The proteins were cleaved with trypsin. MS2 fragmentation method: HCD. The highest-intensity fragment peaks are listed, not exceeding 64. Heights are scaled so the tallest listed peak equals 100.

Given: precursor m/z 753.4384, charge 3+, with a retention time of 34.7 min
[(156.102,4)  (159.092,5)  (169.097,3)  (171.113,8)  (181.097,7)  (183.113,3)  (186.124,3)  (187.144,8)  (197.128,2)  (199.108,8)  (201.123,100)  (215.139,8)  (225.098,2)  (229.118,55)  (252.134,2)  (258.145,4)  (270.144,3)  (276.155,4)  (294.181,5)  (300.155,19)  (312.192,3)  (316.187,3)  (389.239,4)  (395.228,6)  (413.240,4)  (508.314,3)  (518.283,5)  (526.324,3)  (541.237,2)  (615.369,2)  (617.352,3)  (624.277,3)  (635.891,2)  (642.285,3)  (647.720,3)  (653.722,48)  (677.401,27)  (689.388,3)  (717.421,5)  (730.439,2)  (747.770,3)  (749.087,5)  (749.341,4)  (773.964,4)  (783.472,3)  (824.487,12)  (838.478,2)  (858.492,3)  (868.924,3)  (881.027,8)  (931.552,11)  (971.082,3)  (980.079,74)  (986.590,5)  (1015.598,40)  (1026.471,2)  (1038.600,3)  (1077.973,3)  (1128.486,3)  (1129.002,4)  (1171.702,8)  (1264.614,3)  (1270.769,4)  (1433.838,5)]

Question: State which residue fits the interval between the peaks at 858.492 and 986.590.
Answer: That is a gap of 128.098, so it matches lysine (K) (residue mass 128.095).

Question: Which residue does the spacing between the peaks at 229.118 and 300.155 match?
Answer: Peak-to-peak difference 71.037; matches alanine (A), residue mass 71.037.

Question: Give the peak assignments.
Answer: 169.10 (int. AP) | 171.11 (int. PT-CO) | 181.10 (int. PT-H2O) | 186.12 (int. GK) | 187.14 (int. TL-CO) | 197.13 (int. TL-H2O) | 199.11 (int. PT) | 201.12 (a2+) | 215.14 (int. TL) | 229.12 (b2+) | 252.13 (int. APT-H2O) | 258.15 (y2-H2O+) | 270.14 (int. APT) | 276.16 (y2+) | 294.18 (int. PTL-H2O) | 300.16 (b3+) | 312.19 (int. PTL) | 316.19 (int. TLT) | 389.24 (y3+) | 413.24 (int. PTLT) | 518.28 (y4+) | 526.32 (int. PTLTL) | 617.35 (y5+) | 635.89 (y11++) | 653.72 (y17+++) | 677.40 (y18+++) | 689.39 (int. PTLTLY) | 717.42 (y12++) | 730.44 (y6+) | 747.77 (precursor-NH3+++) | 773.96 (y13++) | 824.49 (y14++) | 858.49 (y7+) | 881.03 (y15++) | 931.55 (y16++) | 971.08 (y17-H2O++) | 980.08 (y17++) | 986.59 (y8+) | 1015.60 (y18++) | 1171.70 (y10+) | 1270.77 (y11+) | 1433.84 (y12+)

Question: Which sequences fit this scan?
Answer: DIAPTLTLYVGKKQLVEIEK, probability 99%